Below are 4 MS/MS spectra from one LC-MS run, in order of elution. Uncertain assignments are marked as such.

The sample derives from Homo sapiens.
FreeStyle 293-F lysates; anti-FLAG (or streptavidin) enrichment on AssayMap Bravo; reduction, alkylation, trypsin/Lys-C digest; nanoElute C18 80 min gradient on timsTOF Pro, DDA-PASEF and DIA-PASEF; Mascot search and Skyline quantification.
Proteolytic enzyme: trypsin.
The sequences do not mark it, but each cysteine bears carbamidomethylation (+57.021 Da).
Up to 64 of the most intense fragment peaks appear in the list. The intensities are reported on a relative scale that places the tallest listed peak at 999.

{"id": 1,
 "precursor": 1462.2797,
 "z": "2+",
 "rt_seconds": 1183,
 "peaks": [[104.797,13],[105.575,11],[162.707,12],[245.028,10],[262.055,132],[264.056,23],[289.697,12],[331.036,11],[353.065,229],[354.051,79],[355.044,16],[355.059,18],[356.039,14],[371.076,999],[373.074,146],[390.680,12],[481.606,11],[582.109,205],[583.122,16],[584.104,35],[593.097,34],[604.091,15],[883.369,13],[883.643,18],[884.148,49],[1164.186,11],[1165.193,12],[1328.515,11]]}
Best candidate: no confident match

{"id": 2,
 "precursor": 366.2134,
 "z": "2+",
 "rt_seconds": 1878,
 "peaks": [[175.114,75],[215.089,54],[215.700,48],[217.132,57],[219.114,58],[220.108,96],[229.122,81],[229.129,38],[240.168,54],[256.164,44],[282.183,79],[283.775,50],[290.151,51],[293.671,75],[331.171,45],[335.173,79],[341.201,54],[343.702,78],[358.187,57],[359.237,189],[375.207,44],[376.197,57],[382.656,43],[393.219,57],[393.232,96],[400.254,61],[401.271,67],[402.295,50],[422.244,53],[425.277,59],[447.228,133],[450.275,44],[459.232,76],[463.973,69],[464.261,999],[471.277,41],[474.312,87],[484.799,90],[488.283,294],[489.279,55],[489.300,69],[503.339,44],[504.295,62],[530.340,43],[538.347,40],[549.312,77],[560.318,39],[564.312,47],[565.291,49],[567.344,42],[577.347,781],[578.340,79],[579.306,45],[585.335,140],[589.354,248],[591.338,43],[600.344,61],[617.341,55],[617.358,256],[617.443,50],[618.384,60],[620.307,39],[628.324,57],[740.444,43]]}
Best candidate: not identified

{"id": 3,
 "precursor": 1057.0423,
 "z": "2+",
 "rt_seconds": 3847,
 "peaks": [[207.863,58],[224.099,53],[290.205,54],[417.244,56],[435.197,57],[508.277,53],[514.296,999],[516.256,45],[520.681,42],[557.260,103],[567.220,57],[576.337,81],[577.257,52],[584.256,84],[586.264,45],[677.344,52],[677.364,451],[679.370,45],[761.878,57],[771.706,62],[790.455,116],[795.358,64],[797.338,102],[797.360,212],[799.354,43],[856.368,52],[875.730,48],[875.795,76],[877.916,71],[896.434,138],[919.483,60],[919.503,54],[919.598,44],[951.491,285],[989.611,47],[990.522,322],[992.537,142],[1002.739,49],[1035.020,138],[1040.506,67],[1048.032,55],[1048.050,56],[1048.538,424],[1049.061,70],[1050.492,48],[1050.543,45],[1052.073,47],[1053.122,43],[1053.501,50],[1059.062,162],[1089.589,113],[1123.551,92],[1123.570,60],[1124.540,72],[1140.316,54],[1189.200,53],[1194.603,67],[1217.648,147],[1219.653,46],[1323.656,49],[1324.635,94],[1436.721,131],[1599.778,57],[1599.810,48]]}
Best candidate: no confident match

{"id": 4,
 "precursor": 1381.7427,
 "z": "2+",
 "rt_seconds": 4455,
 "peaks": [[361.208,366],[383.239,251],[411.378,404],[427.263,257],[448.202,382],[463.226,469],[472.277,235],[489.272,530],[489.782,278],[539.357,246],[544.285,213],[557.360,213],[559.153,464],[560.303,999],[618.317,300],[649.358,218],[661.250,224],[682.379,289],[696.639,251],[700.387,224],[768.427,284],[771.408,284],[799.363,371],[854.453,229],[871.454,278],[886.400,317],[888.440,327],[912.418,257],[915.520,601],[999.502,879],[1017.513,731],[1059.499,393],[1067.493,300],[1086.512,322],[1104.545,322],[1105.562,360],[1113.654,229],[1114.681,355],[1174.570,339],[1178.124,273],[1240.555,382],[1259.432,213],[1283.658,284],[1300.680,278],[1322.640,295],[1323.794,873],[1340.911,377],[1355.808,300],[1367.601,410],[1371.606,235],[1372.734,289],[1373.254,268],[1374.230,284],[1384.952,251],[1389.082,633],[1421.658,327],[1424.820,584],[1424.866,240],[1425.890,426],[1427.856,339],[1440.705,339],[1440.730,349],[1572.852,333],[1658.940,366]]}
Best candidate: VTLSALDTSESSFTPLVVIELAQDVK
Confidence: highly likely, 90%
Molecular formula: C123H204N28O43
Explained intensity: 30%
Protein: Anoctamin-10 (ANO10, Q9NW15)
Location: 3-28
Identified fragments: 361.208: y3 +DVK, 489.272: y4 +Q, 560.303: y5 +A, 915.520: y8 +IEL, 1113.654: y10 +VV, 1323.794: y12 +PL, 1658.940: y15 +SFT, 472.277: b5, 700.387: b7 +LD, 1017.513: b10 +TSE, 1104.545: b11 +S, 682.379: b7-H2O, 999.502: b10-H2O, 1372.734: parent-H2O++